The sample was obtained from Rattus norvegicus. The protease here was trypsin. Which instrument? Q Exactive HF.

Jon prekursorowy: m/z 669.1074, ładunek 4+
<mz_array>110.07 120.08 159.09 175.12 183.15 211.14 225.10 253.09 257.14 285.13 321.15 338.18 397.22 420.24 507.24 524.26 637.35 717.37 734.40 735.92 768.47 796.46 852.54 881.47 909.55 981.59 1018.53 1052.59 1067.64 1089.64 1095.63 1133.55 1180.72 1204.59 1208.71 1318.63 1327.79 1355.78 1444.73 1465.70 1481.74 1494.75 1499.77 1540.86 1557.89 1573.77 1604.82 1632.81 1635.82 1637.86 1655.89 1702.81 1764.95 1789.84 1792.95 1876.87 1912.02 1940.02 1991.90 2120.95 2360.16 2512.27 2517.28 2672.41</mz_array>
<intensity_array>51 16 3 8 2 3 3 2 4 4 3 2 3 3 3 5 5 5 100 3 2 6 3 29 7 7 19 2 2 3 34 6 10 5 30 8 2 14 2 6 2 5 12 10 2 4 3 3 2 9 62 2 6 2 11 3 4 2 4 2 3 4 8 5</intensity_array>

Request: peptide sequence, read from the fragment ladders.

Converting the precursor at m/z 669.1074 (4+) to neutral mass gives 2672.400 Da.

y series, C-terminal end first, starting from the mass of water plus a proton (19.018):
y1 175.12: +156.10 = R
y2 338.18: +163.06 = Y
y3 524.26: +186.08 = W
y4 637.35: +113.09 = L/I
y5 734.40: +97.05 = P
y6 881.47: +147.07 = F
y7 1018.53: +137.06 = H
y8 1133.55: +115.02 = D
y9 1204.59: +71.04 = A
y10 1318.63: +114.04 = N
y11 1465.70: +147.07 = F
From the last y ion up to MH+: 1207.71 = a stretch of undetermined residues

b series, N-terminal residue first, counted from a proton (1.007):
b1 420.24: +419.23 = D with the terminal +304.21
b2 852.54: +432.30 = K(+304.21)
b3 981.59: +129.05 = E
b4 1095.63: +114.04 = N
b5 1208.71: +113.08 = L/I
b6 1355.78: +147.07 = F
b8 1540.86: +185.08 = a mass that would fit A + N, or G + Q
b9 1655.89: +115.03 = D
b10 1792.95: +137.06 = H
b11 1940.02: +147.07 = F

Result: (tmtpro)-DK(tmtpro)ENIFNADHFPLWYR, 2672.400 Da (calculated). The mass differences alone cannot distinguish L from I.

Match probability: 99%
Ion assignments: 110.07 immonium H; 120.08 immonium F; 159.09 immonium W; 175.12 y1; 183.15 internal PL-CO; 211.14 internal PL; 225.10 internal DH-CO; 253.09 internal DH; 257.14 internal HF-CO; 285.13 internal HF; 321.15 y2-NH3; 338.18 y2; 397.22 internal PLW; 420.24 b1; 507.24 y3-NH3; 524.26 y3; 637.35 y4; 717.37 y5-NH3; 734.40 y5; 852.54 b2; 881.47 y6; 981.59 b3; 1018.53 y7; 1067.64 a4; 1095.63 b4; 1133.55 y8; 1180.72 a5; 1204.59 y9; 1208.71 b5; 1318.63 y10; 1327.79 a6; 1355.78 b6; 1465.70 y11; 1540.86 b8; 1655.89 b9; 1764.95 a10; 1792.95 b10; 1912.02 a11; 1940.02 b11